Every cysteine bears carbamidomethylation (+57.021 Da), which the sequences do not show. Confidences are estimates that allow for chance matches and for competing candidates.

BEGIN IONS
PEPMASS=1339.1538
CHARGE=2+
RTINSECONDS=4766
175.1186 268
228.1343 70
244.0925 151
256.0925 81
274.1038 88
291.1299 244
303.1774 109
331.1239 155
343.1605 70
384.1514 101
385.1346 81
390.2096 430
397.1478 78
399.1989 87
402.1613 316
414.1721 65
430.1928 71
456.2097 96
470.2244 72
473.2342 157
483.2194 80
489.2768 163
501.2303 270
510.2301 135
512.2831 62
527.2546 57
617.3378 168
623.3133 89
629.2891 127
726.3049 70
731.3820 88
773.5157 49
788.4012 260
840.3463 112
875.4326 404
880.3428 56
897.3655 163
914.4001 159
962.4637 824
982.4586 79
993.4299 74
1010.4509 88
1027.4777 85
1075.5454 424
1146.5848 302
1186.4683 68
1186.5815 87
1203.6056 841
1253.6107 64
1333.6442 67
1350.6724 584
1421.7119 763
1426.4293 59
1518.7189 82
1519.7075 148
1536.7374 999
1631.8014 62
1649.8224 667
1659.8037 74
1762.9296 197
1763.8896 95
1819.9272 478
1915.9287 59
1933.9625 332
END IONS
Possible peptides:
- ASDQVQNNGLIDAFGALSSGNGAVSQR selected as M+1: 90%
Elemental formula: C110H178N36O42
Calculated mass: 2675.2899 Da
Taxon: Homo sapiens
Identified fragments:
ion	m/z
y16	1536.7374
y13	1203.6056
y10	962.4637
y15	1421.7119
y17	1649.8224
y14	1350.6724
y19	1819.9272
y3	390.2096
y11	1075.5454
y9	875.4326
y20	1933.9625
b4	402.1613
y12	1146.5848
b5	501.2303
y1	175.1186
y8	788.4012
y6	617.3378
y4	489.2768
b9-NH3	897.3655
b9	914.4001
a5	473.2342
int. SDQ	331.1239
int. DQ	244.0925
y16-NH3	1519.7075
b6	629.2891
b8-NH3	840.3463
y2	303.1774
b4-H2O	384.1514
b10-NH3	1010.4509
b3	274.1038
y7	731.3820
int. NNGL	399.1989
y13-NH3	1186.5815
b10	1027.4777
y16-H2O	1518.7189
b4-NH3	385.1346
b3-H2O	256.0925
b5-H2O	483.2194
int. SDQV	430.1928
int. QV	228.1343
int. DQV	343.1605
b7-NH3	726.3049
y14-NH3	1333.6442
int. QNNG	414.1721
y17-H2O	1631.8014

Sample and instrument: The sample originates from Homo sapiens. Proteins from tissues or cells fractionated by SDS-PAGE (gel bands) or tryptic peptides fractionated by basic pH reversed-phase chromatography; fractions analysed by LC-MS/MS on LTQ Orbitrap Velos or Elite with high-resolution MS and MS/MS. Conditions of this sample: clinical group: histologically normal; time: fetal; material: gut; extract: basic reversed-phase peptide fractionation; method: basic reversed-phase fractionation, LTQ Orbitrap Elite; fraction: 13. Ions fragmented via HCD.